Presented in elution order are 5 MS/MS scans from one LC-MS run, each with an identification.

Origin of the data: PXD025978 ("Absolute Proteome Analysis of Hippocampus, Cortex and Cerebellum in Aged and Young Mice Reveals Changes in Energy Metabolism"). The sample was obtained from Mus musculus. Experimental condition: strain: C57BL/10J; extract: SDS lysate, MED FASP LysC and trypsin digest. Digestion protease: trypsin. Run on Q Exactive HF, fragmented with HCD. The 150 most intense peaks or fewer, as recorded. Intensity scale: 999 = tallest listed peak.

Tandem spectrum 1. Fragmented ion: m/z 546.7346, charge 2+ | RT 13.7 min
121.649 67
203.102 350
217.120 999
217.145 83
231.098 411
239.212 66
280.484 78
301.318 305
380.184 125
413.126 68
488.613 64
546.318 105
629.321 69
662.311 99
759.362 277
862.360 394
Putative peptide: TECPNTNEGK (0.90)
Monoisotopic mass: 1091.4553 Da; Mass error: -0.6 ppm; Explained intensity: 47%; Bond coverage: 3 of 9
Matched peaks: 662.31 (y(6)+); 759.36 (y(7)+); 380.18 (y(7)++); 862.36 (y(8)+); 231.10 (b(2)+); 203.10 (a(2)+)

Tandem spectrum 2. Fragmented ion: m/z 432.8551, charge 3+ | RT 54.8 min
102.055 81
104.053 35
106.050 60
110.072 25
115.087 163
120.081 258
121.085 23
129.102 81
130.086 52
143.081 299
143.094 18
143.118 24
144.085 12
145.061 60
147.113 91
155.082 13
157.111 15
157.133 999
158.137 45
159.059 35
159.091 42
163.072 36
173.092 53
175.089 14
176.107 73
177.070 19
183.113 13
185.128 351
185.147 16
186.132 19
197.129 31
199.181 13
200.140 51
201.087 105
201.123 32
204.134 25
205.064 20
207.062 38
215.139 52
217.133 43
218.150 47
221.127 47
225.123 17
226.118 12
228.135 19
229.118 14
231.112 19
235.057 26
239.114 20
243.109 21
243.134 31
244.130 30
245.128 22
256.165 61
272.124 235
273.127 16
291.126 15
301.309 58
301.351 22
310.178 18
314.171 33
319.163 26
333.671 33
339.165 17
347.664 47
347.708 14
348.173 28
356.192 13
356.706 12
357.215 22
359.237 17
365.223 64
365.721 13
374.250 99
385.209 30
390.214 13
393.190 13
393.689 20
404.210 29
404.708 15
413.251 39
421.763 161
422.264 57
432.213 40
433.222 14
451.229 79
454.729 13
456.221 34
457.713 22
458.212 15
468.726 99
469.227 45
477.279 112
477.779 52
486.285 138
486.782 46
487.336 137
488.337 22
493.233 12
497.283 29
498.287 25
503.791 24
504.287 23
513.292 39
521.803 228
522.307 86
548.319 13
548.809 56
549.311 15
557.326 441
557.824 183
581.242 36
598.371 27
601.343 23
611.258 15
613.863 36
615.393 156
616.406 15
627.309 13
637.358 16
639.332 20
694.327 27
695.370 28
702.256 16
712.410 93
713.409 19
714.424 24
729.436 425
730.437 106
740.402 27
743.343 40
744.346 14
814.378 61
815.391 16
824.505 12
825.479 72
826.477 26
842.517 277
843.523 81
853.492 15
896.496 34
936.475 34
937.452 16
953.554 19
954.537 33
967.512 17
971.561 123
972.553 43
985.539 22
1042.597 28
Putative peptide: FTCMAWTHDGK (0.90)
Monoisotopic mass: 1295.5427 Da; Mass error: +0.6 ppm; Explained intensity: 10%; Bond coverage: 6 of 10
Matched peaks: 147.11 (y(1)+); 204.13 (y(2)+); 319.16 (y(3)+); 456.22 (y(4)+); 743.34 (y(6)+); 814.38 (y(7)+); 129.10 (y(1)-H2O+); 130.09 (y(1)-NH3+); 231.11 (b(2)-H2O+); 221.13 (a(2)+); 104.05 (imm(M)); 110.07 (imm(H)); 120.08 (imm(F)); 159.09 (imm(W)); 121.09 (imm(F) isotope); 744.35 (y(6)+ isotope)
Likely also present: ALAAELNQLRAK/3 at m/z 433.26, with 185.13 (b(2)+); 218.15 (y(2)+); 256.17 (b(3)+); 374.25 (y(3)+); 487.34 (y(4)+); 615.39 (y(5)+); 729.44 (y(6)+); 842.52 (y(7)+); 971.56 (y(8)+); 1042.60 (y(9)+)

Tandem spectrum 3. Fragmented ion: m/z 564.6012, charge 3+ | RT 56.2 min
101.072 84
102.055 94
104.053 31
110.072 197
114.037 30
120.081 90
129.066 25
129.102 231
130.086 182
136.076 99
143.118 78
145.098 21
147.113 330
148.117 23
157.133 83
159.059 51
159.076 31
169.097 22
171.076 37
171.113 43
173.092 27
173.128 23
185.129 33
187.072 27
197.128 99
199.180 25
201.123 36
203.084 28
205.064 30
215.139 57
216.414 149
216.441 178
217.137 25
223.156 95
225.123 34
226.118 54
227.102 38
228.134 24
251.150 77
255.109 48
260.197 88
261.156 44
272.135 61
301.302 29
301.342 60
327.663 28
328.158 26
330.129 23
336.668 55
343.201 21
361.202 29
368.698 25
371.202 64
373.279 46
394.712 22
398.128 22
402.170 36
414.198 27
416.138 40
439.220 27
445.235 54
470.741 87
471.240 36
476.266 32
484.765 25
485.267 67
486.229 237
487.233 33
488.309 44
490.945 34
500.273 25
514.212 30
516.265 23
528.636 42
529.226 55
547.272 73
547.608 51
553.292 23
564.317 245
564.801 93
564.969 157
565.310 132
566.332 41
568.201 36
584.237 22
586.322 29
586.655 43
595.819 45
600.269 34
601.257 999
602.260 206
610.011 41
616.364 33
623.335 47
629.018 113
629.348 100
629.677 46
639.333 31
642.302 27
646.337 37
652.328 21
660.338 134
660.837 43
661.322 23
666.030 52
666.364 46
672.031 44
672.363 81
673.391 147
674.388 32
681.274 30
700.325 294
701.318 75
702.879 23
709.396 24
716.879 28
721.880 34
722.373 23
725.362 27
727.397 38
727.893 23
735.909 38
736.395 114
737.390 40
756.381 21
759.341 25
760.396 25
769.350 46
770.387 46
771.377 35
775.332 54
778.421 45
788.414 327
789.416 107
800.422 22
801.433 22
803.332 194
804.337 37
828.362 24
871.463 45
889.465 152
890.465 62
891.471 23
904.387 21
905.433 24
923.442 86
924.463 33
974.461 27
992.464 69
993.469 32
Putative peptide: MAACAGGPGSWSENILK (0.90)
Monoisotopic mass: 1690.7807 Da; Mass error: +0.6 ppm; Explained intensity: 17%; Bond coverage: 6 of 16
Matched peaks: 147.11 (y(1)+); 260.20 (y(2)+); 373.28 (y(3)+); 616.36 (y(5)+); 889.47 (y(7)+); 445.24 (y(7)++); 203.08 (b(2)+); 803.33 (b(10)+); 129.10 (y(1)-H2O+); 130.09 (y(1)-NH3+); 343.20 (y(6)-H2O++); 871.46 (y(7)-H2O+); 701.32 (y(14)-NH3++); 102.06 (imm(E)); 104.05 (imm(M)); 148.12 (y(1)+ isotope); 804.34 (b(10)+ isotope); 890.47 (y(7)+ isotope); 891.47 (y(7)+ 2nd isotope)

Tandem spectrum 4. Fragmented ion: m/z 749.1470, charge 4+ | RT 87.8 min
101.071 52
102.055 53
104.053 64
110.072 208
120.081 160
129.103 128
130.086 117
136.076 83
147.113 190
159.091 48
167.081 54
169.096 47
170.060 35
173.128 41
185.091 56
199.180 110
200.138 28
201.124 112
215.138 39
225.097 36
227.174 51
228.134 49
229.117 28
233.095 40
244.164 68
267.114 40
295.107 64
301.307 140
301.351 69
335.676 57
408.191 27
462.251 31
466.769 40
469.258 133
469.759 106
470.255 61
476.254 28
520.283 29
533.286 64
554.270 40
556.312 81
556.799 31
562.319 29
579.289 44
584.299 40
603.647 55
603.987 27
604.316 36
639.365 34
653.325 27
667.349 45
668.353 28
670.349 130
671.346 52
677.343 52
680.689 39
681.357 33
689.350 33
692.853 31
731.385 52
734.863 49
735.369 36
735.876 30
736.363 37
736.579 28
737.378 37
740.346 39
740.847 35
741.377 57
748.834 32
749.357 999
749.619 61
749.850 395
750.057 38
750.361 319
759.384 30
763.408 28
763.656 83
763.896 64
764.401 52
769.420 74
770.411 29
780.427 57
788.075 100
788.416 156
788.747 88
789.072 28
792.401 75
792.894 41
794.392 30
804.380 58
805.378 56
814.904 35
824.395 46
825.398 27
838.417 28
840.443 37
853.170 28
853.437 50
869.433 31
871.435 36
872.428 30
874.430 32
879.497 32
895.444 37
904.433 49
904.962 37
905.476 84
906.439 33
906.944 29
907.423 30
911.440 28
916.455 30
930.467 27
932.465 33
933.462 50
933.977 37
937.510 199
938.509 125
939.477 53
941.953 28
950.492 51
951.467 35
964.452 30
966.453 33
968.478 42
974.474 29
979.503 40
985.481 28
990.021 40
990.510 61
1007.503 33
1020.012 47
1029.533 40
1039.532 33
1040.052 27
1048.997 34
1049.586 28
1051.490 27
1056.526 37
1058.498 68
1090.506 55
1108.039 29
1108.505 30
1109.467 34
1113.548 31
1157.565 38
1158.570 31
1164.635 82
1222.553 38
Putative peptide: LLSHCLLVTLASHHPADFTPAVHASLDK (0.99)
Monoisotopic mass: 2992.5593 Da; Mass error: -0.1 ppm; Explained intensity: 29%; Bond coverage: 15 of 27
Matched peaks: 147.11 (y(1)+); 462.25 (y(4)+); 533.29 (y(5)+); 670.35 (y(6)+); 335.68 (y(6)++); 769.42 (y(7)+); 840.44 (y(8)+); 937.51 (y(9)+); 469.26 (y(9)++); 734.86 (y(14)++); 1007.50 (y(19)++); 227.17 (b(2)+); 554.27 (b(5)+); 667.35 (b(6)+); 780.43 (b(7)+); 879.50 (b(8)+); 763.41 (b(14)++); 904.96 (b(17)++); 603.65 (b(17)+++); 129.10 (y(1)-H2O+); 130.09 (y(1)-NH3+); 653.33 (y(6)-NH3+); 584.30 (y(11)-H2O++); 677.34 (y(13)-H2O++); 794.39 (y(15)-H2O++); 906.44 (y(17)-H2O++); 941.95 (y(18)-H2O++); 1020.01 (b(19)-H2O++); 199.18 (a(2)+); 476.25 (int(PAVHA)); 110.07 (imm(H)); 120.08 (imm(F)); 469.76 (y(9)++ isotope); 603.99 (b(17)+++ isotope); 604.32 (b(17)+++ 2nd isotope); 668.35 (b(6)+ isotope); 735.37 (y(14)++ isotope); 735.88 (y(14)++ 2nd isotope); 906.94 (y(17)-H2O++ isotope); 938.51 (y(9)+ isotope)

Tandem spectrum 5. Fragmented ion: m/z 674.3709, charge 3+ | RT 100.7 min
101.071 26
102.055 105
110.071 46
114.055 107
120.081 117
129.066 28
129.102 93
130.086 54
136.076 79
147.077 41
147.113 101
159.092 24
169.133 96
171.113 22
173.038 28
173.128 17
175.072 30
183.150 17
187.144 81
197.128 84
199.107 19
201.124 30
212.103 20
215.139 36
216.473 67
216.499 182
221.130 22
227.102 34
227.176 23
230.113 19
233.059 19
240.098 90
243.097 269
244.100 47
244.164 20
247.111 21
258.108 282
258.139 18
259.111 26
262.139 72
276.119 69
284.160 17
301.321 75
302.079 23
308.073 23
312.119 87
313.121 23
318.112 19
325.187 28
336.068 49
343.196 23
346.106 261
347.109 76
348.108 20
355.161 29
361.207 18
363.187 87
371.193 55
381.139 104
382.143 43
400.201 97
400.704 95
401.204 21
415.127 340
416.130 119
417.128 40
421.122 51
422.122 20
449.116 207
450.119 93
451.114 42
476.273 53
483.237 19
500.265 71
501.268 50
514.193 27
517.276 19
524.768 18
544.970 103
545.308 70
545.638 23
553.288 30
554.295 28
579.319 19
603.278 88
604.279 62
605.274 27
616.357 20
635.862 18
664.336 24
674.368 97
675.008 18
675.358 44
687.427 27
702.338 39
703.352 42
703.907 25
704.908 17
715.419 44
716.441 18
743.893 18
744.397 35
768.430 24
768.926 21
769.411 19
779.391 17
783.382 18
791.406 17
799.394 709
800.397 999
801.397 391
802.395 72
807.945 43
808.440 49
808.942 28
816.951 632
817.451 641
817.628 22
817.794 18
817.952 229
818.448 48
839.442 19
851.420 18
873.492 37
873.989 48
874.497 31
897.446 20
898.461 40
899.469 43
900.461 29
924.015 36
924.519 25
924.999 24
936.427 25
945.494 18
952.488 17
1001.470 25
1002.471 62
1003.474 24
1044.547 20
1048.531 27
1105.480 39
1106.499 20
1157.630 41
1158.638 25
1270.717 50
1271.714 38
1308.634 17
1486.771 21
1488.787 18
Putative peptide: SSTIPEQLGRISYLLTDK (0.99)
Monoisotopic mass: 2020.0841 Da; Mass error: +3.4 ppm; Explained intensity: 30%; Bond coverage: 10 of 17
Matched peaks: 147.11 (y(1)+); 262.14 (y(2)+); 363.19 (y(3)+); 476.27 (y(4)+); 839.44 (y(7)+); 703.91 (y(12)++); 768.43 (y(13)++); 816.95 (y(14)++); 873.49 (y(15)++); 924.02 (y(16)++); 175.07 (b(2)+); 276.12 (b(3)+); 129.10 (y(1)-H2O+); 130.09 (y(1)-NH3+); 807.95 (y(14)-H2O++); 808.44 (y(14)-NH3++); 258.11 (b(3)-H2O+); 371.19 (b(4)-H2O+); 147.08 (a(2)+); 674.37 (precursor+++); 355.16 (int(PEQ)); 101.07 (imm(Q)); 102.06 (imm(E)); 136.08 (imm(Y)); 259.11 (b(3)-H2O+ isotope); 768.93 (y(13)++ isotope); 808.94 (y(14)-NH3++ isotope); 817.45 (y(14)++ isotope); 817.95 (y(14)++ 2nd isotope); 818.45 (y(14)++ 3rd isotope); 873.99 (y(15)++ isotope); 874.50 (y(15)++ 2nd isotope); 924.52 (y(16)++ isotope)